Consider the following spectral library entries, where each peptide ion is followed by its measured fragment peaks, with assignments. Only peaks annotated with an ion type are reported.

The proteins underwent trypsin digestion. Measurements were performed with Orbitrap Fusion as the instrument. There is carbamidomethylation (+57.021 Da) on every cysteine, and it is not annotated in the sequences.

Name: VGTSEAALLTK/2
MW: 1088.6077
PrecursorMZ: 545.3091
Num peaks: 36
84.045 284 imm. E-H2O
84.081 360 imm. K-NH3
86.097 999 imm. L/I
102.055 197 imm. E
115.086 84 int(AA-CO)
129.102 870 a2
130.086 100 y1-NH3
141.065 83 int(GT-H2O)
143.081 268 int(AA)
147.112 620 y1
157.096 792 b2
157.133 60 int(AL-CO)
159.076 262 int(GT)
161.091 139 int(TS-CO)
171.076 211 int(TS-H2O)
185.128 67 int(AL)
189.087 219 int(TS)
215.139 65 int(LT)
217.081 102 int(SE)
230.150 86 a3
248.159 646 y2
256.165 211 int(AAL)
258.144 195 b3
288.117 69 int(SEA)
327.166 61 b4-H2O
359.155 83 int(SEAA)
361.243 485 y3
458.257 82 y9-H2O 2+
474.329 215 y4
486.770 552 y10-H2O 2+
536.309 86 prec-H2O 2+
616.400 758 y6
745.443 423 y7
832.474 555 y8
933.516 214 y9
972.524 188 y10-H2O
Probability: 0.99

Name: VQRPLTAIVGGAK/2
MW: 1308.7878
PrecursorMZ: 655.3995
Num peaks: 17
129.102 999 y1-H2O
130.086 452 y1-NH3
147.112 856 y1
214.119 105 int(VGG)
218.149 287 y2
228.133 100 b2
275.171 143 y3
332.190 761 y4
383.729 116 b7 2+
384.230 137 b3
431.260 311 y5
766.445 333 b7
851.535 129 a8
879.531 401 b8
926.567 147 y10
978.599 399 b9
1092.648 126 b11
Probability: 0.99

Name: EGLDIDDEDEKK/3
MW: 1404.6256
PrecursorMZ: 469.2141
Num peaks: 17
102.055 256 a1
129.102 999 y1-H2O
130.086 291 y1-NH3
147.112 681 y1
159.076 367 a2
169.060 76 b2-H2O
187.070 374 b2
275.206 93 y2
282.145 192 b3-H2O
315.656 60 y5-H2O 2+
439.687 169 y7 2+
519.279 66 y4
553.742 159 y9 2+
648.321 68 y5
763.342 177 y6
860.361 84 y7-H2O
878.371 361 y7
Probability: 0.99

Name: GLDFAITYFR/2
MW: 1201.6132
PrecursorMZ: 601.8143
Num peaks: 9
86.097 999 imm. L/I
120.081 394 imm. F
143.117 573 a2
171.112 329 b2
175.118 120 y1
286.137 304 b3
586.293 165 y4
699.380 180 y5
770.414 296 y6
Probability: 0.99

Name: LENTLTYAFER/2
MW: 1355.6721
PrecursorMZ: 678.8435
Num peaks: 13
102.055 311 imm. E
120.080 822 imm. F
136.075 641 imm. Y
175.118 999 y1
215.138 849 a2
216.097 234 int(NT)
243.133 733 b2
685.328 274 y5
786.372 809 y6
899.451 216 y7
1000.490 257 y8
1114.542 257 y9
1115.553 299 y9 M+1
Probability: 0.99